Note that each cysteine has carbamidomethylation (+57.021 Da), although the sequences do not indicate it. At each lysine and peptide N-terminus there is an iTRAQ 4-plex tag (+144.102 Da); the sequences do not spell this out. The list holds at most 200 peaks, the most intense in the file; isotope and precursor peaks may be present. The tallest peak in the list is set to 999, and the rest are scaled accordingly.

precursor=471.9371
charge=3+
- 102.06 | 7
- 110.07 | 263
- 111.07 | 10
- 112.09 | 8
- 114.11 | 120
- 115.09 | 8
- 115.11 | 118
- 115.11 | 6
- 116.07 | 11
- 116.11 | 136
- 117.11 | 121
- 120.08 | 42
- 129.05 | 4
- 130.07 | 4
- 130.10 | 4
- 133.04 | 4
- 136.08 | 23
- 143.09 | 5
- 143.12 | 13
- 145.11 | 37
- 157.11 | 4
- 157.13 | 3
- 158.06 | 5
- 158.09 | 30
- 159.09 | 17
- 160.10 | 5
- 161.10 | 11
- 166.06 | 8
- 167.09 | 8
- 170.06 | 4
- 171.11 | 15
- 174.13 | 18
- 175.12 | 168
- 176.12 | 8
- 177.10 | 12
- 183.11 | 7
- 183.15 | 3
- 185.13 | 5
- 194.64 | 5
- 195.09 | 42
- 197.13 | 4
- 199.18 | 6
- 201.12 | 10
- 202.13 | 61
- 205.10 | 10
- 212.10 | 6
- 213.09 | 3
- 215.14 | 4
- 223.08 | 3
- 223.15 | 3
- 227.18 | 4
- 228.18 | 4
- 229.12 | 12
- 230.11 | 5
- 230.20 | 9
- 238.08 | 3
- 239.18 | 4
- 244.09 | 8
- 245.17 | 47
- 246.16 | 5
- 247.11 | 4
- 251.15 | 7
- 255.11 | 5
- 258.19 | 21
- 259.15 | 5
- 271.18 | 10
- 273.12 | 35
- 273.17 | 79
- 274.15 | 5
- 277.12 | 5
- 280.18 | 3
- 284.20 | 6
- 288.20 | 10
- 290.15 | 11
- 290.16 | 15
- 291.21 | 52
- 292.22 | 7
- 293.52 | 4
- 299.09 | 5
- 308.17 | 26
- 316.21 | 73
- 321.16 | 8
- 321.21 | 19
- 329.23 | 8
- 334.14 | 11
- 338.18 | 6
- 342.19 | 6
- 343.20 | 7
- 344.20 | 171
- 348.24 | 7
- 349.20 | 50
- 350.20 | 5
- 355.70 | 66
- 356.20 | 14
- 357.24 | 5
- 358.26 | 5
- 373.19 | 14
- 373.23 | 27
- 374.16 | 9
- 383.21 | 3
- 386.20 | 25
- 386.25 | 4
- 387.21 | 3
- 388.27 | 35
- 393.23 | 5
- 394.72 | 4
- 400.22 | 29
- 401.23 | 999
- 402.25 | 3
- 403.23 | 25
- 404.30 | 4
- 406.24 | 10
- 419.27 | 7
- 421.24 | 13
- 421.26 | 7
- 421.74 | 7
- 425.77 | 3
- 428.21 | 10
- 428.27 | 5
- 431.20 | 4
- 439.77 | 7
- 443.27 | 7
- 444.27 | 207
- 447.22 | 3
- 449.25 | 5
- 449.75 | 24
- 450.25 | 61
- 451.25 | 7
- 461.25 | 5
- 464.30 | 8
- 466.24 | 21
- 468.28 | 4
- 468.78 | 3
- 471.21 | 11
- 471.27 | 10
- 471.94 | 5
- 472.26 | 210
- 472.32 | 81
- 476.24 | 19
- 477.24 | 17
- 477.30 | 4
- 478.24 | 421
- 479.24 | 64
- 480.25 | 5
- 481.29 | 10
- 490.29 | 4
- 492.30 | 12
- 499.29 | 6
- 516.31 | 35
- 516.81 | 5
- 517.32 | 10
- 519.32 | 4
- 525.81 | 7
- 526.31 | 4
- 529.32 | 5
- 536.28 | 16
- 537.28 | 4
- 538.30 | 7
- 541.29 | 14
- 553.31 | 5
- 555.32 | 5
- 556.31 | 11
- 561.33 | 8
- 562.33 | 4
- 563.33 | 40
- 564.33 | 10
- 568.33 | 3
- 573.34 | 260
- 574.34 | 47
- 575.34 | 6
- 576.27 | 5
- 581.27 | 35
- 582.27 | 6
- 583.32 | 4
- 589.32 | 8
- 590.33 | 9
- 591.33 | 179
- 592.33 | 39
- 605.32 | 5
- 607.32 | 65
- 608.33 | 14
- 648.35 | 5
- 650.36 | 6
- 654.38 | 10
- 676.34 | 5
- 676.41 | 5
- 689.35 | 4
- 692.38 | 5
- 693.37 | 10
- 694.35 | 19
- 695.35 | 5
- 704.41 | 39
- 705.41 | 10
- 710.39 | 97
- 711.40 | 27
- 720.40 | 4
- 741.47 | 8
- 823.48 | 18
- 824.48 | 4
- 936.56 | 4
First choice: GFEIIHGLLDR - near certain, 99%
PTMs: only the fixed ones; Error: -0.2 ppm; Share of listed intensity explained: 51%; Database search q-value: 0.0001; Order not fixed by the main ion series: none
Fragment ions: immonium E = 102.06, immonium H = 110.07, immonium H isotope = 111.07, immonium R-17 = 112.09, tag reporter = 114.11, tag reporter = 115.11, tag reporter = 115.11, tag reporter = 116.11, tag reporter = 117.11, immonium F = 120.08, internal GL-28 = 143.12, whole tag = 145.11, y1-18 = 157.11, y1-17 = 158.09, internal HG-28 = 167.09, internal GL = 171.11, a1 = 174.13, y1 = 175.12, y1 isotope = 176.12, internal HG = 195.09, internal II-28 = 199.18, internal LD-28 = 201.12, b1 = 202.13, internal IH-28 = 223.15, internal II = 227.18, internal LD = 229.12, internal IH = 251.15, y2-17 = 273.12, internal FE = 277.12, internal GLL = 284.20, y2 = 290.15, internal IHG = 308.17, a2 = 321.21, b2 = 349.20, b2 isotope = 350.20, y6^2 = 355.70, y6^2 isotope = 356.20, y3-17 = 386.20, y3-17 isotope = 387.21, y3 = 403.23, b6^2 = 421.24, internal IIHG = 421.26, b6^2 isotope = 421.74, b7^2 = 449.75, a3 = 450.25, a3 isotope = 451.25, p^3 = 471.94, b3 = 478.24, b3 isotope = 479.24, b3 2nd isotope = 480.25, y4-17 = 499.29, y4 = 516.31, y4 isotope = 517.32, y5-18 = 555.32, y5-17 = 556.31, a4 = 563.33, a4 isotope = 564.33, y5 = 573.34, y5 isotope = 574.34, y5 2nd isotope = 575.34, b4 = 591.33, b4 isotope = 592.33, a5 = 676.41, y6-18 = 692.38, y6-17 = 693.37, b5 = 704.41, b5 isotope = 705.41, y6 = 710.39, y6 isotope = 711.40, y7 = 823.48, y7 isotope = 824.48, y8 = 936.56

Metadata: Sample species: Mus musculus. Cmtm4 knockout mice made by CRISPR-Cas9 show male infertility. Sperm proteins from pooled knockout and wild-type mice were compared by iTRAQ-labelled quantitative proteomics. Sample conditions: material: sperm; itraq mix: Cmtm4 knockout and wild type. Digestion was done with trypsin. The spectra were recorded on Q Exactive.